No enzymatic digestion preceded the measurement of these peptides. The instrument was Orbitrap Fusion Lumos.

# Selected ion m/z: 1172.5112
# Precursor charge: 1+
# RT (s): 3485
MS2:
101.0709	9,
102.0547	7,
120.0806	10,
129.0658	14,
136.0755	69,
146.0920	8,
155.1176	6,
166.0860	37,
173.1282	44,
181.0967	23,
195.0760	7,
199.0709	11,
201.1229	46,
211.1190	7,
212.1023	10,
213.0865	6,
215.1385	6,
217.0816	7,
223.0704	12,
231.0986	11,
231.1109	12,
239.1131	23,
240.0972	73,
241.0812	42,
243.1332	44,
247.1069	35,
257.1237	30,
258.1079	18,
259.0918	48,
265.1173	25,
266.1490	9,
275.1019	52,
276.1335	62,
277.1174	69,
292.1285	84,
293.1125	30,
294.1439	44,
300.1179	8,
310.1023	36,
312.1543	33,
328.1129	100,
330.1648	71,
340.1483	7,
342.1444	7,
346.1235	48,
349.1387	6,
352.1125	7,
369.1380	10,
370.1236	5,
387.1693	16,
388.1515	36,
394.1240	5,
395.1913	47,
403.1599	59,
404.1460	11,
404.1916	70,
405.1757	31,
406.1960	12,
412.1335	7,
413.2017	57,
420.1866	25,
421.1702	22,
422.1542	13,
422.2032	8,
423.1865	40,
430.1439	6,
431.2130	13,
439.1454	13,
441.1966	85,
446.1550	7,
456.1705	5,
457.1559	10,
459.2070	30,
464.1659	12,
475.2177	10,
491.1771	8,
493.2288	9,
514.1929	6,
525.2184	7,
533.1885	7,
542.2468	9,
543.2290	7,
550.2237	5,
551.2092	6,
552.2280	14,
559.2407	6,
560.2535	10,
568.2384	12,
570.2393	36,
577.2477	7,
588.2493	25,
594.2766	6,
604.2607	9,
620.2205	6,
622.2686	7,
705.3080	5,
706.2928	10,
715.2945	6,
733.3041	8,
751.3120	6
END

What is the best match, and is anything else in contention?
EESLEYQQF
Conf.: 0.99

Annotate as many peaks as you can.
y1 166.0860, y2 294.1439, y3 422.2032, b2 259.0918, b3 346.1235, b4 459.2070, b5 588.2493, b6 751.3120, y2-H2O 276.1335, y3-H2O 404.1916, y4-NH3 568.2384, b4-H2O 441.1966, b5-H2O 570.2393, b6-H2O 733.3041, a1 102.0547, a2 231.0986, a4 431.2130, a5 560.2535, int ESL-H2O 312.1543, int ESL 330.1648, int EYQ-H2O 403.1599, int LEY 406.1960, int YQQ 420.1866, int EYQ 421.1702, int SLEY 493.2288, Q immonium 101.0709, F immonium 120.0806, Y immonium 136.0755

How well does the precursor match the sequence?
Calc. m/z 1172.5106, error +0.5 ppm.

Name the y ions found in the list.
y1, y2 and y3.

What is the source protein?
Spectrin alpha chain, non-erythrocytic 1 (SPTAN1, Q13813), residues 1867 to 1875.

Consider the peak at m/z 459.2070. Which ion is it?
Assignment for m/z 459.2070: b4, i.e. the first 4 residues (EESL), charge 1+.